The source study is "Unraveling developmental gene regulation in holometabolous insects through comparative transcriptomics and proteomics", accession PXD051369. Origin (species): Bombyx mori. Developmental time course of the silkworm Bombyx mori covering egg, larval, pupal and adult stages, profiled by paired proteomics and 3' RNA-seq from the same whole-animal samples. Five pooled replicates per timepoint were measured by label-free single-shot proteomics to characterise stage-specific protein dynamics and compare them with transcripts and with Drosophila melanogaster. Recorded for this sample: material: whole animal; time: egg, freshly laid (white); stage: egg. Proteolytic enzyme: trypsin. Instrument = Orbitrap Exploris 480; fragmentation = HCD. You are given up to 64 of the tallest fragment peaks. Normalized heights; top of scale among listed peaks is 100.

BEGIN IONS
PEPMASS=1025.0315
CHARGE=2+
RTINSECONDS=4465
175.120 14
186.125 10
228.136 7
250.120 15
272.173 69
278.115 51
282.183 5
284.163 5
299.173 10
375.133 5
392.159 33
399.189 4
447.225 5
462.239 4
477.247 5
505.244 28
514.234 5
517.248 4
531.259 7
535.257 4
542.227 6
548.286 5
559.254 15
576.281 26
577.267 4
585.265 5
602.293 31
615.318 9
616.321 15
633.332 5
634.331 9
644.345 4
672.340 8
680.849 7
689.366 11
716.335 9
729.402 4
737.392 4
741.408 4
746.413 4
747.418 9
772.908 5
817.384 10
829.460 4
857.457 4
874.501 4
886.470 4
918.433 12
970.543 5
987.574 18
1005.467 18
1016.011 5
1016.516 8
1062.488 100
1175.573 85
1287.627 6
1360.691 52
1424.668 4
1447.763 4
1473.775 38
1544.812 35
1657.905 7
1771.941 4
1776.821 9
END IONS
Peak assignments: 175.120: y1 +R, 602.293: y5, 716.335: y6 +N, 817.384: y7 +T, 918.433: y8 +T, 1005.467: y9 +S, 1062.488: y10 +G, 1175.573: y11 +L, 1360.691: y12 +K(+57.02), 680.849: y12²⁺, 1473.775: y13 +L, 737.392: y13²⁺, 1657.905: y15 +LA, 829.460: y15²⁺, 1771.941: y16 +N, 886.470: y16²⁺, 278.115: b2 +NY, 392.159: b3 +N, 505.244: b4 +L, 576.281: b5 +A, 689.366: b6 +L, 987.574: b8 +K(+57.02)L, 1447.763: b13, 1544.812: b14 +P, 772.908: b14²⁺, 585.265: y5-NH3, 375.133: b3-NH3, 559.254: b5-NH3, 672.340: b6-NH3, 857.457: b7-NH3, 970.543: b8-NH3, 250.120: a2, 477.247: a4, 548.286: a5, 1016.516: precursor-NH3²⁺, 228.136: int. NL, 299.173: int. NLA, 462.239: int. YNLA
Rank 1: NYNLALK(+57.02)LGSTTNPSNER (high, 90%)
Monoisotopic mass: 2048.0287 Da; Error: +9.6 ppm; Intensity explained: 77%; Observed mass: 2048.048 Da